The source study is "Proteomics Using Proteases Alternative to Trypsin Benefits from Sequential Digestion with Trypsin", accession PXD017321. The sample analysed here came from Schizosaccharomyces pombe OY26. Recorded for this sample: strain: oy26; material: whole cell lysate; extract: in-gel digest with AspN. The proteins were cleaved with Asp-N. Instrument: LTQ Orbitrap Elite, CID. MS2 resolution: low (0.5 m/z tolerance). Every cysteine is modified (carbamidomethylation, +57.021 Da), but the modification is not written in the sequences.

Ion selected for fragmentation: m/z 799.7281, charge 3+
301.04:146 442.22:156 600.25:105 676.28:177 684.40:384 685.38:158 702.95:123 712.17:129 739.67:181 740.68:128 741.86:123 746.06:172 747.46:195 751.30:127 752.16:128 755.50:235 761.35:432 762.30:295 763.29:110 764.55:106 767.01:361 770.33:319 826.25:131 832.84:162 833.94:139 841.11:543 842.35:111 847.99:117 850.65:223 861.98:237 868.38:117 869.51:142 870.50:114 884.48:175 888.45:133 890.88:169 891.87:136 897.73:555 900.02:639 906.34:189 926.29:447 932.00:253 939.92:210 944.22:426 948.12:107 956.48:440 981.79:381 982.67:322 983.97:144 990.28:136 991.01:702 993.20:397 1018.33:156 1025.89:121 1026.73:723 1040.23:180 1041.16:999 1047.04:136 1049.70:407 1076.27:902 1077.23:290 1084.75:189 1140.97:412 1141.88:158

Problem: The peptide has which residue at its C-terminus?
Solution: That is valine (V).

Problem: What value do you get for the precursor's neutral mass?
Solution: 2396.162 Da, from (m/z − 1.00728) × 3.

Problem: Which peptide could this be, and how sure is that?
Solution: DNAWLPRGELMETHAKMVAEV (confidence 99%)

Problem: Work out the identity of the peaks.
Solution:
| m/z | ion |
|---|---|
| 301.04 | b3 |
| 600.25 | b5 |
| 676.28 | y6 |
| 747.46 | y7 |
| 826.25 | b14++ |
| 884.48 | y8 |
| 956.48 | y17++ |
| 991.01 | b17++ |
| 1076.27 | b19++ |
| 1084.75 | y19++ |
| 1140.97 | b20++ |

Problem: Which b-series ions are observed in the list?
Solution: b3, b5, b14, b17, b19 and b20.

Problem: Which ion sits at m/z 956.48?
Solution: Assignment for m/z 956.48: y17++, i.e. the last 17 residues (LPRGELMETHAKMVAEV), charge 2+.